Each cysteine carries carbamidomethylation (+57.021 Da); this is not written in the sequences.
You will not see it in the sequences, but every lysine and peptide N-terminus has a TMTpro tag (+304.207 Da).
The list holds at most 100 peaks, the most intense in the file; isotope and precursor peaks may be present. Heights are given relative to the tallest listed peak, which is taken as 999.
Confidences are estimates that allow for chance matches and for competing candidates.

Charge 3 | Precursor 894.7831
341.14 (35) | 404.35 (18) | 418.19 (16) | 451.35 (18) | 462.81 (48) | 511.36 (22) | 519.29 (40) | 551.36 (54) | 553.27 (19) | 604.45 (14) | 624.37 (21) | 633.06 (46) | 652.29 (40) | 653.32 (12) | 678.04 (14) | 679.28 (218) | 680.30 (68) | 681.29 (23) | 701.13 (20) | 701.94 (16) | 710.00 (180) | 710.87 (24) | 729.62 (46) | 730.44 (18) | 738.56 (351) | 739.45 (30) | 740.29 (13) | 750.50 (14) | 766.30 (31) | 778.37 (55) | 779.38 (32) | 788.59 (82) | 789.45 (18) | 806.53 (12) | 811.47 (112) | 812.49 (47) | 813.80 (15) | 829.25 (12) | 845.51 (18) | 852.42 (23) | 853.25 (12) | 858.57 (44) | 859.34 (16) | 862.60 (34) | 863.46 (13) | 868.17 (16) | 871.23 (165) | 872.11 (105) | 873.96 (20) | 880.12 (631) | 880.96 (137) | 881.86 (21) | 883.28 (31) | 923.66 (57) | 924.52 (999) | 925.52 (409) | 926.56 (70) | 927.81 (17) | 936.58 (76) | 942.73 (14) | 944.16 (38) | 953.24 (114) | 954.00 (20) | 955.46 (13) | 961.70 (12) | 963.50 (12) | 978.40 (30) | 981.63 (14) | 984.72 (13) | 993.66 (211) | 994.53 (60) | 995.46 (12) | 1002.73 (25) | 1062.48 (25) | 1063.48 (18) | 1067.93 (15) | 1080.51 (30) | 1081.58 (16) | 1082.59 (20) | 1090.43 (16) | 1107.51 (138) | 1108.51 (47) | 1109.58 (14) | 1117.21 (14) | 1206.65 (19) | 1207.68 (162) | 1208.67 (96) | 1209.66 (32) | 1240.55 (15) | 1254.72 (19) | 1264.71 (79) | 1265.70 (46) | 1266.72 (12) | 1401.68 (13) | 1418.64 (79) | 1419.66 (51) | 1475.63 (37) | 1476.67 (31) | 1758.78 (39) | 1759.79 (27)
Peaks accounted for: {"519.29": "y4", "679.28": "y5 +C", "778.37": "y6 +V", "1107.51": "y9 +NNT", "1418.64": "y12 +PDV", "710.00": "y12++", "1475.63": "y13 +G", "738.56": "y13++", "1758.78": "y15 +PW", "880.12": "y15++", "936.58": "y16++ +I", "551.36": "b2 +VF", "811.47": "b4 +PY", "924.52": "b5 +I", "1207.68": "b7 +PW", "1264.71": "b8 +G", "788.59": "b11++ +PDV", "953.24": "b14++ +NNT", "1002.73": "b15++ +V", "1082.59": "b16++ +C", "652.29": "y11-H2O++", "944.16": "b14-H2O++", "871.23": "y15-H2O++ or y15-NH3++", "993.66": "a6 or b15-H2O++", "680.30": "y5 isotope", "812.49": "b4 isotope", "925.52": "b5 isotope", "1108.51": "y9 isotope", "1208.67": "b7 isotope", "1265.70": "b8 isotope", "1419.66": "y12 isotope", "1759.79": "y15 isotope"}
Interpretation: VFPYIPWGPDVNNTVCTNER (confidence 0.99)
Modifications: only the fixed ones
Theoretical neutral mass: 2681.3233 Da
Precursor mass error: +1.6 ppm
Share of listed intensity explained: 73%
Species: Homo sapiens
Precursor neutral mass: 2681.327 Da

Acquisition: The sample is from Homo sapiens. Sample conditions: material: retina (macular punch inferior to fovea); mixed in multiplex: post-mortem interval 12 h and 18 h, 7 donors; fraction: high pH fraction 32% acetonitrile. Digested with trypsin. Mass spectrometer: Orbitrap Eclipse. Fragmentation method: CID. Fragment tolerance: 0.5 m/z.